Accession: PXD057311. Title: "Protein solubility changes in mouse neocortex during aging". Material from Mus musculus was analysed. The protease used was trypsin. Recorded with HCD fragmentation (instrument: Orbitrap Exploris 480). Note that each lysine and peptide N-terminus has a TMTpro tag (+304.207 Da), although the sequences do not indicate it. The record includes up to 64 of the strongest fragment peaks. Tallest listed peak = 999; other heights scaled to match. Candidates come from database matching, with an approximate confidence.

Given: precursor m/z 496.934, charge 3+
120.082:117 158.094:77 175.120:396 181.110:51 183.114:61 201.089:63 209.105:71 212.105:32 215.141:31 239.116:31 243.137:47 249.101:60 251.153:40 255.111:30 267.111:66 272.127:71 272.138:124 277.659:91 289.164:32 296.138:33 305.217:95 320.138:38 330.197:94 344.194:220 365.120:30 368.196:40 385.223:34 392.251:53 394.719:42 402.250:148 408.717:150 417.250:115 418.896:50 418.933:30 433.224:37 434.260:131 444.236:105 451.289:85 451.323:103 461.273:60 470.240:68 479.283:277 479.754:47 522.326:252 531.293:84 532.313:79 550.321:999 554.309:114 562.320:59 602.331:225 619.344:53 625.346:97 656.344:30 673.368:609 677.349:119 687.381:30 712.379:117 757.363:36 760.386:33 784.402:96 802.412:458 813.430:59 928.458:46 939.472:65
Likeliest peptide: SSAHEAAELNR - firm
PTMs: only the fixed ones
Molecular formula: C55[13C]7H102N18[15N]2O22
Calculated mass: 1487.7653 Da
Bonds covered: 10 of 10
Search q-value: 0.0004
Protein match: Germ cell-specific gene 1-like protein (Gsg1l, D3Z7H4)
Location: 303-313
Neutral mass: 1487.780 Da
Residues the ladder does not order: none
Interpreted peaks: b3 550.32, y6 673.37, y7 802.41, y1 175.12, b2 479.28, a3 522.33, y5 602.33, b4^2+ 344.19, b5^2+ 408.72, y3 402.25, y2-NH3 272.14, b6^2+ 444.24, y7-H2O 784.40, intact tag 305.22, a2 451.29, y4 531.29, b3-H2O 532.31, y1-NH3 158.09, internal EAA 272.13, internal AH 209.11, y8^2+ 470.24, internal HE 267.11, y8 939.47, internal EA 201.09, internal HE-H2O 249.10, b2-H2O 461.27, b1 392.25, internal AH-CO 181.11, internal EL 243.14, b7^2+ 479.75, y3-NH3 385.22, internal SAH 296.14, y2 289.16, internal EL-CO 215.14, internal HE-CO 239.12, b4 687.38, y6-NH3 656.34